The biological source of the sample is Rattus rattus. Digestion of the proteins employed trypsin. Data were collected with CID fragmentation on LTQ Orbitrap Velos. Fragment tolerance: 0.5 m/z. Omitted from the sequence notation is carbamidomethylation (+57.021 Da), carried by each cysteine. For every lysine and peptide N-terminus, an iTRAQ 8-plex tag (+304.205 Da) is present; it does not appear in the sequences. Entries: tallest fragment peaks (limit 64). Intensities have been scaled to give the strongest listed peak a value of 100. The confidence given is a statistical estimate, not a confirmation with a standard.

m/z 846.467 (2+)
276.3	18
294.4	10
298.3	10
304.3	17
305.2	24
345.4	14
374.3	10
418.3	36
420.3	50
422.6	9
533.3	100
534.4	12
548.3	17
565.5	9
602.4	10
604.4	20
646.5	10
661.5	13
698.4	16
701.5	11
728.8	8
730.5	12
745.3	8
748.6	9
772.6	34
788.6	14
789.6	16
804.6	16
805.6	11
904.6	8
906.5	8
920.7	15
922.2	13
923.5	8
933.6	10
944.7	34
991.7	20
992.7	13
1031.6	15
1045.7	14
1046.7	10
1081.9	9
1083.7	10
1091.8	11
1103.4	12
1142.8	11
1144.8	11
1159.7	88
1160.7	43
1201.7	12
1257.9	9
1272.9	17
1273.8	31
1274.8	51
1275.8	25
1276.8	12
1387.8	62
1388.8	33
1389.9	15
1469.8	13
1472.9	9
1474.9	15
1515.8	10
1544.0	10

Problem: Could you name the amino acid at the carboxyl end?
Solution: R, that is, arginine.

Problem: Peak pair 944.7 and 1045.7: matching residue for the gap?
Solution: The separation is 101.0, consistent with threonine (T) at residue mass 101.0.

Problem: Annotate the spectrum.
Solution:
m/z 345.4: y3
m/z 418.3: b1
m/z 422.6: y8^2+
m/z 533.3: b2
m/z 534.4: b2 isotope
m/z 602.4: y5
m/z 701.5: y6
m/z 730.5: b4-18
m/z 748.6: b4
m/z 772.6: y7
m/z 920.7: b6
m/z 944.7: y9
m/z 991.7: b7
m/z 992.7: b7 isotope
m/z 1045.7: y10
m/z 1046.7: y10 isotope
m/z 1142.8: y11-17
m/z 1159.7: y11
m/z 1160.7: y11 isotope
m/z 1201.7: b9-17
m/z 1274.8: y12
m/z 1275.8: y12 isotope

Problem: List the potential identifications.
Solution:
1) LDNTTAAVQELGR, 0.99

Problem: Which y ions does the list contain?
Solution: y3, y5, y6, y7, y8, y9, y10, y11 and y12.